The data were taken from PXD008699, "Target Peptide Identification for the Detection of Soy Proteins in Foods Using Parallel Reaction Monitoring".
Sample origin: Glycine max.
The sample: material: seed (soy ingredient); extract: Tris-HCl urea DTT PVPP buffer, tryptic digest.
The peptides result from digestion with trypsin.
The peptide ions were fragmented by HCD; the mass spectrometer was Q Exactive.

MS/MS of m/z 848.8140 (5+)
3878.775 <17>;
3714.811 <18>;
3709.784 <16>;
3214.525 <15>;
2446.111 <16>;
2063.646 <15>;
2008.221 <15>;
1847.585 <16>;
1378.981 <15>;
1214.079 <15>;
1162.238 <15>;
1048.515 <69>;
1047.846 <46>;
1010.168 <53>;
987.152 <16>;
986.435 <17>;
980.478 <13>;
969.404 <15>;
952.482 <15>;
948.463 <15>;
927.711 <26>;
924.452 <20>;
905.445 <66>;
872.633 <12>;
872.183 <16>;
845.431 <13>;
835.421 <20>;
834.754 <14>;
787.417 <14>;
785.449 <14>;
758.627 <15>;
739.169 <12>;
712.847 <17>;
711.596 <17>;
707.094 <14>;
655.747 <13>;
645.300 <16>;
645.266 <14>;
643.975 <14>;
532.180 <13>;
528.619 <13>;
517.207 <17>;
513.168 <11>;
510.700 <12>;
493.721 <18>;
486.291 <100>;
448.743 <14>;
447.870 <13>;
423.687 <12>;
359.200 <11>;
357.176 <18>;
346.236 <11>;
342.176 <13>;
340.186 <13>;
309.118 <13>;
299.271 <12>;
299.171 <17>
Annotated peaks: 299.171 int. LNA | 340.186 int. LEP | 342.176 int. LNN | 357.176 b3 | 486.291 y4 | 517.207 b4 | 532.180 int. NEC[+57.0215]Q | 645.266 b5 | 834.754 y21 3+ | 845.431 y15-H2O 2+ | 905.445 y23 3+ | 948.463 y24 3+ | 952.482 y8 | 969.404 b8-NH3 | 986.435 b8 | 1047.846 y27 3+
Sequence: LNEC[+57.0215]QLNNLNALEPDH[+57.0215]RVESEGGLIQTWNSQHPELK - unlikely; else LNEC[+57.0215]QLNNLNALE[+57.0215]PDHRVESEGGLIQTWNSQHPELK - unlikely; else LNEC[+57.0215]QLNNLNALEPDHRVE[+57.0215]SEGGLIQTWNSQHPELK - unlikely; else LNEC[+57.0215]QLNNLNALEPDHRVESE[+57.0215]GGLIQTWNSQHPELK - unlikely
The peaks do not settle the modification site.